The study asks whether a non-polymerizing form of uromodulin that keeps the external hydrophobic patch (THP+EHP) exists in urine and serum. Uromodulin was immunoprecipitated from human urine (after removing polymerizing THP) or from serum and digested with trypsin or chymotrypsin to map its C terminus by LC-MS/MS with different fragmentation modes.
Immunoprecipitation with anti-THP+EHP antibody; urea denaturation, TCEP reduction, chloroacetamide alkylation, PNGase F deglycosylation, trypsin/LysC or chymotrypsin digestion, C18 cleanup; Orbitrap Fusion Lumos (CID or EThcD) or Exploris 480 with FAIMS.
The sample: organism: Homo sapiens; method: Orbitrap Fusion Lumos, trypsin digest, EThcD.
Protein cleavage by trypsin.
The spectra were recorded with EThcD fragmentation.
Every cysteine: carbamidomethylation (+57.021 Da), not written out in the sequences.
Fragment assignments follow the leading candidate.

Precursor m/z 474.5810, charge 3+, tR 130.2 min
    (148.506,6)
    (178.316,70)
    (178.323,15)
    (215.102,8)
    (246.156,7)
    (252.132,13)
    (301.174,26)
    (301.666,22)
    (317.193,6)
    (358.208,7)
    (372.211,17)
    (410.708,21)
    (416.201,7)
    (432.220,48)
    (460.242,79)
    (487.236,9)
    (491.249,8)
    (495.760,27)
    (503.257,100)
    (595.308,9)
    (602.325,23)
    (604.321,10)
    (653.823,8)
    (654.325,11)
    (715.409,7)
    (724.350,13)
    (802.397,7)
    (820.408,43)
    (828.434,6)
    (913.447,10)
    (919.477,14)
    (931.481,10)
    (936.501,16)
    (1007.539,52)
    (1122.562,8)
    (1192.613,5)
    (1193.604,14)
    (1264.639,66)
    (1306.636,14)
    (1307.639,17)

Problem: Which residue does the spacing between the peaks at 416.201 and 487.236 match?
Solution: Between the peaks lies a gap of 71.035, matching alanine (A), for which the residue mass is 71.037.

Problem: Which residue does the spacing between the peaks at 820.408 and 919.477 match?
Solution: Between the peaks lies a gap of 99.069, matching valine (V), for which the residue mass is 99.068.

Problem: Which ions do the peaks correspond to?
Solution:
mz,ion
503.257,y5
1264.639,c12
1007.539,c9
432.220,y4
820.408,b7
301.174,z3
602.325,y6
301.666,y6^2
1307.639,z12+H
936.501,c8
1193.604,c11
1306.636,z12
919.477,b8
724.350,c6
252.132,y5^2
654.325,z12^2 isotope
931.481,y9
604.321,y11^2
595.308,c5
487.236,z5
1122.562,c10
491.249,b4
653.823,z12^2
215.102,b2
802.397,b7-H2O
246.156,y2
416.201,z4
358.208,y7^2
715.409,y7
828.434,z8
317.193,y3
1192.613,z11+H

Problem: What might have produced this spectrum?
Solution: VDYLSELVADAAR (confidence 99%)

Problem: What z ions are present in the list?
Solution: z3, z4, z5, z8 and z12.

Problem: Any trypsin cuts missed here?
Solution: None were missed.

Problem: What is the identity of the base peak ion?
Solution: Peak m/z 503.257 -> y5: the last 5 residues (ADAAR), charge 1+.